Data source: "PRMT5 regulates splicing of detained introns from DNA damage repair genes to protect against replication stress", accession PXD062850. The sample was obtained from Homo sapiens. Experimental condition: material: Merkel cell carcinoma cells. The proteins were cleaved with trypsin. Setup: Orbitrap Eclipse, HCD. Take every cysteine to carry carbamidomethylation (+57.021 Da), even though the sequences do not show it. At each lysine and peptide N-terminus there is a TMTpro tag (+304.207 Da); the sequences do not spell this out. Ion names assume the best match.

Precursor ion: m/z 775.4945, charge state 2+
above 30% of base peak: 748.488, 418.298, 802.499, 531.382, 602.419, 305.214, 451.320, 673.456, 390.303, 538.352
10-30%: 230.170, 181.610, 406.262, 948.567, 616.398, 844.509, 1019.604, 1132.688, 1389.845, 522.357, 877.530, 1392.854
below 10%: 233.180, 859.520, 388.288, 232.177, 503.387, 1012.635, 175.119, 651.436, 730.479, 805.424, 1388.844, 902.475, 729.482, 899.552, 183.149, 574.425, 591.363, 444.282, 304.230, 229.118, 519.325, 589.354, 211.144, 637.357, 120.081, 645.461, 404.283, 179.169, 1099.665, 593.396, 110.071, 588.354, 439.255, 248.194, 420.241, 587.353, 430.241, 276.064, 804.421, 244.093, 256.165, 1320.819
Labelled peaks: 748.488 y4, 418.298 b1, 802.499 b5, 531.382 b2, 602.419 b3, 305.214 tag ion, 451.320 y1, 673.456 b4, 390.303 a1, 538.352 y2, 948.567 y6, 1019.604 y7, 1132.688 y8, 877.530 y5, 859.520 y5-H2O, 503.387 a2, 1012.635 b7, 651.436 y3, 730.479 y4-H2O, 899.552 b6, 183.149 int. PL-CO, 574.425 a3, 211.144 int. PL, 645.461 a4, 1099.665 b8, 256.165 int. LAA
Sequence: LLAAEPLSK [firm, 99%]
Mods: only the fixed ones; Molecular formula: C59[13C]14H126N12[15N]4O19; Share of listed intensity explained: 73%; Protein: Procollagen galactosyltransferase 1 (COLGALT1, Q8NBJ5); Position in protein: 509-517; Measured neutral mass: 1548.974 Da